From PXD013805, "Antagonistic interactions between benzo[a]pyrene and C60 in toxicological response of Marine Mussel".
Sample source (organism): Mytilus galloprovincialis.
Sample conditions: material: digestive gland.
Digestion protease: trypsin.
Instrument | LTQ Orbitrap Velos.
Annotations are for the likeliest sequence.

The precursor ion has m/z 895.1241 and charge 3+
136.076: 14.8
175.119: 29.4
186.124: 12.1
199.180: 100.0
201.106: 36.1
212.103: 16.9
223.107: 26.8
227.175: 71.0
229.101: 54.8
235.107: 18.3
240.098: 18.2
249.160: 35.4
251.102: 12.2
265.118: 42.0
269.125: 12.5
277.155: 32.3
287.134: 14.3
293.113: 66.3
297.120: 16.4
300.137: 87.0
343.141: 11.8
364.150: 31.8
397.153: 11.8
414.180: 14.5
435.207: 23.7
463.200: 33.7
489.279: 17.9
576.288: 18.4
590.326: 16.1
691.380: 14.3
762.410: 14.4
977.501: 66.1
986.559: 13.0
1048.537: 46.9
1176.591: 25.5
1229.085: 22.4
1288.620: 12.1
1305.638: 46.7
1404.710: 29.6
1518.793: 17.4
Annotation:
mz,ion
136.076,immonium Y
175.119,y1
186.124,int GK
199.180,a2
201.106,int PM-CO
212.103,int NP
227.175,b2
229.101,int PM
235.107,int AY
249.160,int LY-CO
265.118,int YE-CO
277.155,int LY
287.134,y2-NH3
293.113,int YE
300.137,int PMA
343.141,int NPM
364.150,int YEA
414.180,int ANPM
463.200,int PMAY
489.279,y4
576.288,int PMAYL
691.380,y6
762.410,y7
977.501,y10
1048.537,y11
1176.591,y12
1229.085,y23^2
1288.620,y13-NH3
1305.638,y13
1404.710,y14
Peptide: LLYEANPMAYLVEQAGGTATTGKER - highly likely, 90%
PTMs: none | Molecular formula: C117H187N31O39S | Calculated monoisotopic mass: 2682.3323 Da | Precursor mass error: +6.8 ppm | Share of listed intensity explained: 86% | Cleavages seen: 10 of 24 | Protein: D-fructose-1,6-bisphosphate 1-phosphohydrolase (MGAL_10B007825, A0A8B6DL23) | Precursor neutral mass: 2682.350 Da | Order taken from the database: Y3-L11, G16-T18, G22-E24